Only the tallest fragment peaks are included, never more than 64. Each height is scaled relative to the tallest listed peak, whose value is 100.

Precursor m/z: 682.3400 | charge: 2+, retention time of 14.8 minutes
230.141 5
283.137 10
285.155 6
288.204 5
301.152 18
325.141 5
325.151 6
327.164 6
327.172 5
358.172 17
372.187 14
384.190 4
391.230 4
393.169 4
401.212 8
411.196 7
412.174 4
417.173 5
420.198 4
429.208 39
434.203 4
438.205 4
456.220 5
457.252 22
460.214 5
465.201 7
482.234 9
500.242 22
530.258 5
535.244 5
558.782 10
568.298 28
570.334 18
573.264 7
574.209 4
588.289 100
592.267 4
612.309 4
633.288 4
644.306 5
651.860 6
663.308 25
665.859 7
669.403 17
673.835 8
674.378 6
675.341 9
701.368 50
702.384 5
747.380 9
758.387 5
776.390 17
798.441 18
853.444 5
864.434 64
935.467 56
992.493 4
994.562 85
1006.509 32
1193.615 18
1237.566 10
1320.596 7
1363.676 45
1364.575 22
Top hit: ASAQAAYLPAMNR, almost certain
Mods: none; Molecular formula: C58H94N18O18S; Calculated mass: 1362.6714 Da; Error: -4.4 ppm; Matched intensity: 53%; Backbone bonds with an ion: 6 of 12; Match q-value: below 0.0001; Precursor neutral mass: 1362.665 Da; Residues the ladder does not order: A1-Q4, P9-A10, M11-R13
Fragment assignments:
- 588.289: y5
- 864.434: y7
- 935.467: y8
- 701.368: y6
- 1363.676: precursor
- 429.208: b5
- 1006.509: y9
- 663.308: b7
- 500.242: b6
- 358.172: b4
- 776.390: b8
- 482.234: b6-H2O
- 673.835: precursor-NH3++
- 401.212: a5
- 411.196: b5-H2O
- 758.387: b8-H2O
- 420.198: y3
- 434.203: int(QAAY)
- 412.174: b5-NH3

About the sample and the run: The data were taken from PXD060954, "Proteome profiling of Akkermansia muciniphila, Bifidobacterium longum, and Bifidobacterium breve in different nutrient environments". The sample is from Akkermansia muciniphila ATCC BAA-835. Experimental condition: strain: ATCC BAA-835; treatment: monoculture; medium: BHI base medium; material: cell pellet; time: 24 h. Digest: trypsin. The mass spectrometer used for acquisition was timsTOF Pro.